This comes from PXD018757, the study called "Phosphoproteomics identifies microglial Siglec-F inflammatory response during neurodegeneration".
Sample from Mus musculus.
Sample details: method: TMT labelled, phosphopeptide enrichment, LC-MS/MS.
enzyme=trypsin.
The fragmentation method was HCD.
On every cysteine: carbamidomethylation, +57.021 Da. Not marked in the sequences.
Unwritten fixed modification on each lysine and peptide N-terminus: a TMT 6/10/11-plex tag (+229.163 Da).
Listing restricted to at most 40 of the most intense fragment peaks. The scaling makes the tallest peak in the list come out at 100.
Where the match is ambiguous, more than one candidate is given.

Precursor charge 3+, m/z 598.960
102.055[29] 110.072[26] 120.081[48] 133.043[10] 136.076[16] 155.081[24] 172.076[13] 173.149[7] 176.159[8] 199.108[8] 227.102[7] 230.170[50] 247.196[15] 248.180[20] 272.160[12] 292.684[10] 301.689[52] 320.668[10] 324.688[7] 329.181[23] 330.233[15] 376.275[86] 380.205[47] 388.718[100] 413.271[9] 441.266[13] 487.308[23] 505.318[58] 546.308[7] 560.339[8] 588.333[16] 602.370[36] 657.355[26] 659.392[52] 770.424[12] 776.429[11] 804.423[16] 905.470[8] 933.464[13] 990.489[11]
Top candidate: MPVDFNGY[Phospho]WK (0.90)
Modifications: phosphorylation on Y8
Elemental formula: C76[13C]8H122N15[15N]2O22PS
Theoretical neutral mass: 1793.8618 Da
Share of listed intensity explained: 24%
Bonds covered: 3 of 9
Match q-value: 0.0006
Taxon: Mus musculus
Neutral mass: 1793.858 Da
Fragment ions: 376.275 is y1; 933.464 is b6; 990.489 is b7; 905.470 is a6; 120.081 is imm. F; 136.076 is imm. Y; 230.170 is cleaved tag